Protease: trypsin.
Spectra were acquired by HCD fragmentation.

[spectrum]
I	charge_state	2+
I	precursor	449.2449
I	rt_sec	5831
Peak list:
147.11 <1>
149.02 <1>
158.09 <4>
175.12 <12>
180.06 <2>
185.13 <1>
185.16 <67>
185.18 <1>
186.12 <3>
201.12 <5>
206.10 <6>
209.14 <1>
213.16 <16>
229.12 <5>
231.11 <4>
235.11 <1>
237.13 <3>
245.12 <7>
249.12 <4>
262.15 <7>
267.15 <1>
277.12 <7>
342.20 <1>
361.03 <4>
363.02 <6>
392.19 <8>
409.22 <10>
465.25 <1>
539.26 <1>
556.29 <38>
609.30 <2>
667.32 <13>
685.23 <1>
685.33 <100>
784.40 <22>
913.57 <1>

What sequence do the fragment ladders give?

Taking the precursor at m/z 449.2449 with its charge of 2+, we get a neutral mass of 896.475 Da.

y series, reading in from the C-terminus, initial value water plus a proton (19.018):
y1 175.12: +156.10 = R
y2 262.15: +87.03 = S
y3 409.22: +147.07 = F
y4 556.29: +147.07 = F
y5 685.33: +129.04 = E
y6 784.40: +99.07 = V
Step from the final y ion to the whole peptide (MH+): 113.08 = L/I

b ions, from the N-terminus, starting at a proton (1.007):
b2 213.16: +212.15 = maybe L/I + V; order not shown
b3 342.20: +129.04 = E

It matches LVEFFSR, which is 896.476 Da by calculation. The mass differences alone cannot distinguish L from I.

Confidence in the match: 99%
Identified fragments:
y5	685.33
a2	185.16
y4	556.29
y6	784.40
b2	213.16
y5-H2O	667.32
y1	175.12
y3	409.22
y3-NH3	392.19
y2	262.15
y2-NH3	245.12
int(EF)	277.12
int(VE)	229.12
int(VE-CO)	201.12
y1-NH3	158.09
int(EF-CO)	249.12
int(FS)	235.11
b3	342.20
y4-NH3	539.26